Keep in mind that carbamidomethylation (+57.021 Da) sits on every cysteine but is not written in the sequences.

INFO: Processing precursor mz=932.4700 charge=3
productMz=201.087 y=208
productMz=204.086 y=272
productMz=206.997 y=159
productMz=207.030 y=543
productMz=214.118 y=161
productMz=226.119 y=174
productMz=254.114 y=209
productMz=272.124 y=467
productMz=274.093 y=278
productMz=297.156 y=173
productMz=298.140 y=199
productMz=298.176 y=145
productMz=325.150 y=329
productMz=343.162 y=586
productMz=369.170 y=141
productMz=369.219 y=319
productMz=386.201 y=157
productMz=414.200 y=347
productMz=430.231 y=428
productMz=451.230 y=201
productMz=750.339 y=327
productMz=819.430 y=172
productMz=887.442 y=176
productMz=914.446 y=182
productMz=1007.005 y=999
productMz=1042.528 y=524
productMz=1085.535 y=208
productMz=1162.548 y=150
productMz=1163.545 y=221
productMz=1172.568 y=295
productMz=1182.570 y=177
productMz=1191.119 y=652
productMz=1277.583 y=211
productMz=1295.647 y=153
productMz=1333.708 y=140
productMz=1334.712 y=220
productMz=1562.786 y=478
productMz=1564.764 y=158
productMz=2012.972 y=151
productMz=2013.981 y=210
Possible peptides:
1) EAAAAPTVAPGPAQPGHVSPTPATTSPGEK with an M+1 precursor - probable
Modified residues: none | Share of listed intensity explained: 64% | Species: Homo sapiens
Peak labels:
201.09	b_2
214.12	int. AAA
226.12	int. QP
254.11	b_3-H2O
272.12	b_3
297.16	int. PAQ
298.18	int. PTV
325.15	b_4-H2O
343.16	b_4
386.20	a_5
414.20	b_5
430.23	y_4
451.23	int. PGPAQ
887.44	y_9
1007.01	y_21^2
1042.53	y_22^2
1085.54	y_11
1172.57	y_12
1191.12	y_25^2
1562.79	y_16
2012.97	y_21
2013.98	y_21 13C

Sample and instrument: Sample species: Homo sapiens. Sample conditions: strain: OVISE; material: cultured cells; genotype: ARID1A mutant with tet-inducible wild-type ARID1A; treatment: vehicle (DMSO); time: 96 h; medium: RPMI 1640 with 10% fetal calf serum. Note that fragmentation was by HCD.